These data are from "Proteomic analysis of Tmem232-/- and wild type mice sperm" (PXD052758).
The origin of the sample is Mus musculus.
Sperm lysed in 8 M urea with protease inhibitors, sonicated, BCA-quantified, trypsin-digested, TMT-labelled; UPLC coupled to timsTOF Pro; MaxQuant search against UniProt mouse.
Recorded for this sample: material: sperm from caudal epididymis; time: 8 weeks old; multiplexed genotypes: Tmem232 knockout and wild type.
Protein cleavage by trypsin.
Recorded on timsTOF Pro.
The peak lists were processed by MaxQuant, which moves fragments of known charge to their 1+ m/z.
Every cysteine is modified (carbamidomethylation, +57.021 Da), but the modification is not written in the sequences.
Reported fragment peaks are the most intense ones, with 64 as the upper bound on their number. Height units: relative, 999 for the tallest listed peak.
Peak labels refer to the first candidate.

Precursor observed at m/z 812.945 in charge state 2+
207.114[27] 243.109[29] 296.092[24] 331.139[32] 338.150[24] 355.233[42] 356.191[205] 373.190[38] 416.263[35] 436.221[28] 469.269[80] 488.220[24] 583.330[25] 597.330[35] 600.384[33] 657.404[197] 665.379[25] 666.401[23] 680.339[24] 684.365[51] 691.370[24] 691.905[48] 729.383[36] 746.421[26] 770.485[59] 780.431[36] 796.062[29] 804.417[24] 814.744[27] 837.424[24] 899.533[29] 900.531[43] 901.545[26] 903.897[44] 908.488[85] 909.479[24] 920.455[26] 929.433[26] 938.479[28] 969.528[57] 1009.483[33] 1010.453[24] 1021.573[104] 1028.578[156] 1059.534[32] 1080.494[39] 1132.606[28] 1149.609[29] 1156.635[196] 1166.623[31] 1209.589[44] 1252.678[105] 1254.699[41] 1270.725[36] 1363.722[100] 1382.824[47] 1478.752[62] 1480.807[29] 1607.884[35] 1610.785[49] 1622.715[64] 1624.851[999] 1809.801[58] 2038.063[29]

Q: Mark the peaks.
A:
y3 +QLR 416.263
y5 +AL 600.384
y6 +G 657.404
y7 +L 770.485
y8 +E 899.533
y9 +E 1028.578
y10 +Q 1156.635
y12 +LL 1382.824
y12^2 691.905
b2 +NQ 243.109
b3 +L 356.191
b5 +LQ 597.330
y11-NH3 1252.678
b7-H2O 837.424
QLL internal 355.233

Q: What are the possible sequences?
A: NQLLQEELGALQLR
Estimated confidence: good

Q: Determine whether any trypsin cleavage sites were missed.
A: Missed sites: 0.

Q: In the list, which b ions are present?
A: b2, b3 and b5.

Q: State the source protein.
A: Periplakin (Ppl, Q9R269), residues 962 to 975.

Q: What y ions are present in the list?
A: y3, y5, y6, y7, y8, y9, y10 and y12.